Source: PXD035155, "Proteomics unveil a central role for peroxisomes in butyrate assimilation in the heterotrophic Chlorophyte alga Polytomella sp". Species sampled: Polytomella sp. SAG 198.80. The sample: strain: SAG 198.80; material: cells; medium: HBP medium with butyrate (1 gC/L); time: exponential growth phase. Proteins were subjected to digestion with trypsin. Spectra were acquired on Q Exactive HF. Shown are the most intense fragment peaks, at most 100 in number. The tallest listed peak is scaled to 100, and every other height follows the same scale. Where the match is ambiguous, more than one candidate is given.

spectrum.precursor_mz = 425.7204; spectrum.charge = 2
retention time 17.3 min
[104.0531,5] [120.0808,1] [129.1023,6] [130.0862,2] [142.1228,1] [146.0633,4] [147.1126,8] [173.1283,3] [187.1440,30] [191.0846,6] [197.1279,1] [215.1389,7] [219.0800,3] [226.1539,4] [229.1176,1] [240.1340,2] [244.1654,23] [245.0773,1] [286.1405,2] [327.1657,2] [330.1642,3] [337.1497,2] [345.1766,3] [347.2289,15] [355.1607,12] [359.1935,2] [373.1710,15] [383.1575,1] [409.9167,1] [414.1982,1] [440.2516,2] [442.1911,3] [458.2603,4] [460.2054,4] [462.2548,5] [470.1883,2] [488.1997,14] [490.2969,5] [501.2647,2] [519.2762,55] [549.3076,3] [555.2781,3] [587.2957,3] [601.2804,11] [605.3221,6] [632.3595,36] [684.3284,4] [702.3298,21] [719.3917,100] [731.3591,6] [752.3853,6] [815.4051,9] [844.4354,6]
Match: MSIGDSLK 99%
Calculated monoisotopic mass: 849.4266 Da; Mass error: -0.4 ppm; Explained intensity: 54%; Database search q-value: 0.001; Neutral mass: 849.426 Da
Assignments:
imm(M) 104.0531
y1-H2O 129.1023
y1-NH3 130.0862
y1 147.1126
a2 191.0846
b2 219.0800
internal IGD 286.1405
y3 347.2289
internal SIGD 373.1710
y4 462.2548
y5-H2O 501.2647
y5 519.2762
y6 632.3595
y7 719.3917